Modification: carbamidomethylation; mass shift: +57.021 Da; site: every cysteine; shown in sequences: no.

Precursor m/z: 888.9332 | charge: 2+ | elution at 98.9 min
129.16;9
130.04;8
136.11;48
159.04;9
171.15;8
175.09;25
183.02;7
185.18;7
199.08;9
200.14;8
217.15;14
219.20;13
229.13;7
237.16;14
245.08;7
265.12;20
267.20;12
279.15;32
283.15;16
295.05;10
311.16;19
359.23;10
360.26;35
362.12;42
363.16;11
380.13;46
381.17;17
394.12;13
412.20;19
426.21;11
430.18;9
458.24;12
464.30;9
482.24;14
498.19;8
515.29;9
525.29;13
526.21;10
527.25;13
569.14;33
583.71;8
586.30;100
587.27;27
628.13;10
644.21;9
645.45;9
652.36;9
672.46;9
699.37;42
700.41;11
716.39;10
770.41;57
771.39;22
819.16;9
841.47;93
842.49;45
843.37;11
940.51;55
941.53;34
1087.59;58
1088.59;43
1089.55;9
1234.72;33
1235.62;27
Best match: YDTYFFVAALPEGQR - 99%
PTMs: none; Calculated mass: 1775.8519 Da; Intensity explained: 64%; Protein: NUDIX hydrolase (MSMEI_1017, I7FIX8); Species: Mycolicibacterium smegmatis; Precursor neutral mass: 1775.852 Da; Stretches of unproven order: Y1-D2, P11-E12, G13-Q14
Peak assignments:
129.16;9 (?)
130.04;8 (?)
136.11;48 (?)
159.04;9 (?)
171.15;8 (?)
175.09;25 (y1)
183.02;7 (?)
185.18;7 (?)
199.08;9 (?)
200.14;8 (?)
217.15;14 (?)
219.20;13 (?)
229.13;7 (?)
237.16;14 (?)
245.08;7 (?)
265.12;20 (?)
267.20;12 (?)
279.15;32 (b2)
283.15;16 (?)
295.05;10 (?)
311.16;19 (?)
359.23;10 (?)
360.26;35 (y3)
362.12;42 (b3-H2O)
363.16;11 (b3-H2O iso1)
380.13;46 (b3)
381.17;17 (b3 iso1)
394.12;13 (?)
412.20;19 (?)
426.21;11 (?)
430.18;9 (?)
458.24;12 (?)
464.30;9 (?)
482.24;14 (?)
498.19;8 (?)
515.29;9 (a4)
525.29;13 (b4-H2O)
526.21;10 (?)
527.25;13 (?)
569.14;33 (?)
583.71;8 (?)
586.30;100 (y5)
587.27;27 (y5 iso1)
628.13;10 (?)
644.21;9 (?)
645.45;9 (?)
652.36;9 (?)
672.46;9 (?)
699.37;42 (y6)
700.41;11 (y6 iso1)
716.39;10 (?)
770.41;57 (y7)
771.39;22 (y7 iso1)
819.16;9 (?)
841.47;93 (y8)
842.49;45 (y8 iso1)
843.37;11 (?)
940.51;55 (y9)
941.53;34 (y9 iso1)
1087.59;58 (y10)
1088.59;43 (y10 iso1)
1089.55;9 (?)
1234.72;33 (y11)
1235.62;27 (y11 iso1)

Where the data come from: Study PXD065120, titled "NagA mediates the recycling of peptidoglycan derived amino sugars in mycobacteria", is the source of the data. Origin (species): Mycolicibacterium smegmatis. Sample conditions: material: whole cells; medium: Middlebrook 7H9; time: mid-exponential phase (OD600 0.8); genotype: nagA deletion mutant. Protease: trypsin. Acquisition instrument: Orbitrap Fusion. Fragments were measured at unit resolution, so match them within 0.5 m/z.